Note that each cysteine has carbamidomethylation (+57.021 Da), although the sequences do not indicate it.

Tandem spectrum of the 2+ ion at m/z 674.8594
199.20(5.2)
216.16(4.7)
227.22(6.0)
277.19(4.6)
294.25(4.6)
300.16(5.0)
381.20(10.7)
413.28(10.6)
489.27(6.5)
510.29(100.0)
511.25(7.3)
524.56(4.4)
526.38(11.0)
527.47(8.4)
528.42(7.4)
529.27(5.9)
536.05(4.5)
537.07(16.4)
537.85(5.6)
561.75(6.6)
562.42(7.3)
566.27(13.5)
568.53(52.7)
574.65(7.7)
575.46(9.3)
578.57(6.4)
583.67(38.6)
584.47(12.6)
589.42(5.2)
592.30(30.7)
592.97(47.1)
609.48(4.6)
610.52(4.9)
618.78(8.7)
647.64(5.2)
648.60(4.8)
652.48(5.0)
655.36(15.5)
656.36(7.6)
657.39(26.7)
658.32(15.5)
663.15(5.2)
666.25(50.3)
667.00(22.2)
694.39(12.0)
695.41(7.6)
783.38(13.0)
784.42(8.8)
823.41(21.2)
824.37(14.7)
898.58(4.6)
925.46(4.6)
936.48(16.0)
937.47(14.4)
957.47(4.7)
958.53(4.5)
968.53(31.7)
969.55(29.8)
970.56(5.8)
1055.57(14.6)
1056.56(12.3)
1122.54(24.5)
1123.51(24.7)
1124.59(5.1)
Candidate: ILGELEKGQSQF
Certainty: confident
Mods: none; Formula: C60H97N15O20; Calculated monoisotopic mass: 1347.7034 Da; Backbone bonds with an ion: 9 of 11; Protein match: Out at first protein homolog (OAF, Q86UD1); Residues: 86-97; Precursor neutral mass: 1347.704 Da
Fragment assignments:
199.20(5.2) = a2
216.16(4.7) = n/a
227.22(6.0) = b2
277.19(4.6) = y2-NH3
294.25(4.6) = y2
300.16(5.0) = n/a
381.20(10.7) = y3
413.28(10.6) = b4
489.27(6.5) = n/a
510.29(100.0) = n/a
511.25(7.3) = n/a
524.56(4.4) = n/a
526.38(11.0) = b5
527.47(8.4) = n/a
528.42(7.4) = n/a
529.27(5.9) = n/a
536.05(4.5) = n/a
537.07(16.4) = n/a
537.85(5.6) = n/a
561.75(6.6) = y10++
562.42(7.3) = n/a
566.27(13.5) = y5
568.53(52.7) = n/a
574.65(7.7) = n/a
575.46(9.3) = n/a
578.57(6.4) = n/a
583.67(38.6) = n/a
584.47(12.6) = n/a
589.42(5.2) = n/a
592.30(30.7) = b11++
592.97(47.1) = n/a
609.48(4.6) = n/a
610.52(4.9) = n/a
618.78(8.7) = y11++
647.64(5.2) = n/a
648.60(4.8) = n/a
652.48(5.0) = n/a
655.36(15.5) = b6
656.36(7.6) = b6 iso1
657.39(26.7) = n/a
658.32(15.5) = n/a
663.15(5.2) = n/a
666.25(50.3) = p-H2O++
667.00(22.2) = n/a
694.39(12.0) = y6
695.41(7.6) = n/a
783.38(13.0) = b7
784.42(8.8) = n/a
823.41(21.2) = y7
824.37(14.7) = n/a
898.58(4.6) = n/a
925.46(4.6) = n/a
936.48(16.0) = y8
937.47(14.4) = n/a
957.47(4.7) = n/a
958.53(4.5) = n/a
968.53(31.7) = b9
969.55(29.8) = n/a
970.56(5.8) = n/a
1055.57(14.6) = b10
1056.56(12.3) = b10 iso1
1122.54(24.5) = y10
1123.51(24.7) = n/a
1124.59(5.1) = n/a

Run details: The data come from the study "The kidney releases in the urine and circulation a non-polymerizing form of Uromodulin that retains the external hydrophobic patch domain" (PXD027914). The sample was obtained from Homo sapiens. The sample: method: Orbitrap Fusion Lumos, chymotrypsin digest, CID. Proteolytic enzyme: chymotrypsin. MS2 fragmentation method: CID. MS2 resolution: low (0.5 m/z tolerance).